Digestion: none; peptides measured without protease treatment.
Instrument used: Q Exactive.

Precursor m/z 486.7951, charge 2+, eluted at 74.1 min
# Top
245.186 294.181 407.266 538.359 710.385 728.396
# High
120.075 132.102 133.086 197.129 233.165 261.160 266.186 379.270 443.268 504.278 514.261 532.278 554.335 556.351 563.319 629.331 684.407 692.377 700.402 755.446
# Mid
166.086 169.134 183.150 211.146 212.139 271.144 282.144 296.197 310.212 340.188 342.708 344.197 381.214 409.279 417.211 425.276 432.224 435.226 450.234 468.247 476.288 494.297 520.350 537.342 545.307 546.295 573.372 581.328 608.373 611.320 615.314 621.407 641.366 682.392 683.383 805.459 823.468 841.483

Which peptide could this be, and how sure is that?
LFSSPPVIL
Estimated probability: 99%

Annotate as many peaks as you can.
132.102 y1 | 169.134 internal PV-CO | 197.129 internal PV | 233.165 a2 | 245.186 y2 | 261.160 b2 | 282.144 internal SPP | 294.181 internal PPV | 310.212 internal PVI | 381.214 internal SPPV | 407.266 internal PPVI | 417.211 b4-H2O | 435.226 b4 | 504.278 a5 | 514.261 b5-H2O | 532.278 b5 | 538.359 y5 | 611.320 b6-H2O | 629.331 b6 | 700.402 a7 | 710.385 b7-H2O | 728.396 b7 | 823.468 b8-H2O | 841.483 b8

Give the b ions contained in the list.
b2, b4, b5, b6, b7 and b8.

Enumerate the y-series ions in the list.
y1, y2 and y5.

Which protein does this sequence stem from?
Major prion protein (PRNP, P04156), residues 234 to 242.

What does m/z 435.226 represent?
The identity of the m/z 435.226 peak is b4: the first 4 residues (LFSS), charge 1+.